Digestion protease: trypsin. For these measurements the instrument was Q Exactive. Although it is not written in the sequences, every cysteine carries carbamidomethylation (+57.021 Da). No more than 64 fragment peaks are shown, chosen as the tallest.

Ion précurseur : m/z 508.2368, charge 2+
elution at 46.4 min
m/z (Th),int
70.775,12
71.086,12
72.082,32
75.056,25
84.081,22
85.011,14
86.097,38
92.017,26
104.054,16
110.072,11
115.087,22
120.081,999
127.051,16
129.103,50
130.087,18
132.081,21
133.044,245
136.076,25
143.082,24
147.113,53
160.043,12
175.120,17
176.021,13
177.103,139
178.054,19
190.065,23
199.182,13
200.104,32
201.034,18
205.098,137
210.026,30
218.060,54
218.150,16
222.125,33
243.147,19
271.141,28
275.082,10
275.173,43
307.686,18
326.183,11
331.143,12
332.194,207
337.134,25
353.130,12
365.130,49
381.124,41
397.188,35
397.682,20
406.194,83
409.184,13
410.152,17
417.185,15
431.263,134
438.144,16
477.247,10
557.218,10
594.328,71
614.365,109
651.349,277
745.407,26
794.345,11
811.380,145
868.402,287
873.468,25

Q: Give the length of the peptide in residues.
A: The peptide has 10 residues.

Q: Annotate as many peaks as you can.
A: 72.082 is V immonium; 84.081 is K-NH3 immonium; 120.081 is F immonium; 129.103 is y1-H2O; 130.087 is y1-NH3; 133.044 is C(cam) immonium; 136.076 is Y immonium; 147.113 is y1; 177.103 is a2; 190.065 is int. GC-CO; 205.098 is b2; 218.060 is int. GC; 218.150 is y2; 275.082 is int. GCG; 275.173 is y3; 332.194 is y4; 337.134 is a3; 365.130 is b3; 381.124 is int. CGY; 397.682 is y8-NH3 2+; 406.194 is y8 2+; 431.263 is y5; 438.144 is int. GCGY; 594.328 is y6; 651.349 is y7; 811.380 is y8; 868.402 is y9

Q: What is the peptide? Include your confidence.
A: FGCGYVGGAK [high]

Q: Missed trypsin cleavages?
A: None present.

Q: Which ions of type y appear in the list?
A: y1, y2, y3, y4, y5, y6, y7, y8 and y9.

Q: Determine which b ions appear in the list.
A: b2 and b3.

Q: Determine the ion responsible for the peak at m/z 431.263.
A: It is y5 at m/z 431.263: the last 5 residues (VGGAK), charge 1+.